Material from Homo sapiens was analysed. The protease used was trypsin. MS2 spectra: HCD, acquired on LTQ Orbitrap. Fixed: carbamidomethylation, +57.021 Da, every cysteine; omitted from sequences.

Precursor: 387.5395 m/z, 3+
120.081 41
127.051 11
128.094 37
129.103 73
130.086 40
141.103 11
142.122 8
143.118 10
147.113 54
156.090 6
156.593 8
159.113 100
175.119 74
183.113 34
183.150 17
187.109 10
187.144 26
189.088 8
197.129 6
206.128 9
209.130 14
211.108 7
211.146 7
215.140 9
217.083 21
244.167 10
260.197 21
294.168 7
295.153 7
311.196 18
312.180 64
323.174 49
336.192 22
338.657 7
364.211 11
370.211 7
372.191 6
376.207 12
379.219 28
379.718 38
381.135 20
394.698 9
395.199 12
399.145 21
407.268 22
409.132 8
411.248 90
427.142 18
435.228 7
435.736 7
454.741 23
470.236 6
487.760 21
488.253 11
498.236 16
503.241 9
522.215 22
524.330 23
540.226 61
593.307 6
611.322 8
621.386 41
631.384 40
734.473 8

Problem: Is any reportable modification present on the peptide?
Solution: Negative.

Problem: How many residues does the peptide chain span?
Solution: Residue count: 9.

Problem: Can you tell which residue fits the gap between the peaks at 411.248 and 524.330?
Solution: Gap: 113.082 | Match: leucine or isoleucine (L/I) | Residue mass: 113.084

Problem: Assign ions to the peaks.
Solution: 411.25 is y3 | 175.12 is y1 | 312.18 is y2 | 524.33 is y4 | 206.13 is y3²⁺ | 156.59 is y2²⁺ | 295.15 is y2-NH3 | 294.17 is y2-H2O

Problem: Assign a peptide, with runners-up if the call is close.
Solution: YAMRDLVHR, probability 95%

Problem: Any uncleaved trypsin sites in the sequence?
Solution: 1 (after R4).